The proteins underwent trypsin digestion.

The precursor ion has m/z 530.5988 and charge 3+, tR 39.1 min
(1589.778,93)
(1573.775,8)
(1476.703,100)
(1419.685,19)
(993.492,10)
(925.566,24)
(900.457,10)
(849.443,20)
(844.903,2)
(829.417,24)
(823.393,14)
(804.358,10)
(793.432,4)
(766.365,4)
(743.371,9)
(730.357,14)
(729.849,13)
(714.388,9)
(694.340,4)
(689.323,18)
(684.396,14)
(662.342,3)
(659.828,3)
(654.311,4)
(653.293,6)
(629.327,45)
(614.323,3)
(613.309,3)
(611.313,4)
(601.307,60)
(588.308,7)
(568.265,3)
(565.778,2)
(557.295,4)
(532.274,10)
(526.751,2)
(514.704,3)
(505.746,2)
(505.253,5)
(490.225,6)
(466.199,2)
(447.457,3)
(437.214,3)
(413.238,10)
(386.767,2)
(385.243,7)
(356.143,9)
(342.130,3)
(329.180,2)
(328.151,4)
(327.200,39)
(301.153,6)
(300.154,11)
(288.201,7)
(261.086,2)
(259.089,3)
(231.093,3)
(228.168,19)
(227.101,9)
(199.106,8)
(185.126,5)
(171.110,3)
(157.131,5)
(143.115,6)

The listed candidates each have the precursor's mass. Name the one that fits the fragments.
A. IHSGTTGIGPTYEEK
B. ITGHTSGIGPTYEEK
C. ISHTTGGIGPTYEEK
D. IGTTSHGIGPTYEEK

Selected: D, IGTTSHGIGPTYEEK. The b and y ion matches total 6 for A, 7 for B, 6 for C and 10 for D.

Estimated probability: 99%
Matched peaks: b2 (171.11); y10^2 (565.78); y4 (568.27); b7 (654.31); y12^2 (659.83); y14-18^2 (729.85); y6 (766.37); y7 (823.39); y9 (993.49); y13 (1419.69); y14 (1476.70); precursor (1589.78)